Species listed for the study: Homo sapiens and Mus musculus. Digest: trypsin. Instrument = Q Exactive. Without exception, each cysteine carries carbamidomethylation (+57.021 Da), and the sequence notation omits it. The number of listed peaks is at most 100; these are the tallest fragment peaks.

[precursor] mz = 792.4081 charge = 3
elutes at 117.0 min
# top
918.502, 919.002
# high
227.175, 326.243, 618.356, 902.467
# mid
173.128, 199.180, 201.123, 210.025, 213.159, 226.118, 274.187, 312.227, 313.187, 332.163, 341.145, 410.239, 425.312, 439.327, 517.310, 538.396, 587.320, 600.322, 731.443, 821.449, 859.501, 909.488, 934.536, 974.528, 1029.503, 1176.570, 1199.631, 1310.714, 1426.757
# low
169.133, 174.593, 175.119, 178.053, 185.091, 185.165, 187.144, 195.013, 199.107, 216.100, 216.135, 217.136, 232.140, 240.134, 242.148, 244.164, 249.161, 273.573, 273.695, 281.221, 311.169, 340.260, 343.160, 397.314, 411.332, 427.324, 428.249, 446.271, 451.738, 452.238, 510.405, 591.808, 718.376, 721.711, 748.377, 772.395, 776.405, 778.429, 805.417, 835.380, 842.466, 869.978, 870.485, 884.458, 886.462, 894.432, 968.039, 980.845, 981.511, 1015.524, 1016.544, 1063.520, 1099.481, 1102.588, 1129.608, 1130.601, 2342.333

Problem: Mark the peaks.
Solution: y1 175.119 | y2 232.140 | y4 446.271 | y5 517.310 | y6 618.356 | y7 731.443 | y8 859.501 | y9 974.528 | y10 1102.588 | y11 1199.631 | y11++ 600.322 | b2 201.123 | b9 1029.503 | b10 1176.570 | y8-NH3 842.466 | y11-NH3++ 591.808 | y14-NH3++ 772.395 | b3-H2O 311.169 | b19-H2O++ 1063.520 | a2 173.128 | int(PQD) 341.145 | int(PKVDF) 587.320

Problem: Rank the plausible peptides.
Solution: ISQCTPKVDFPQDQLTALTGR, very strong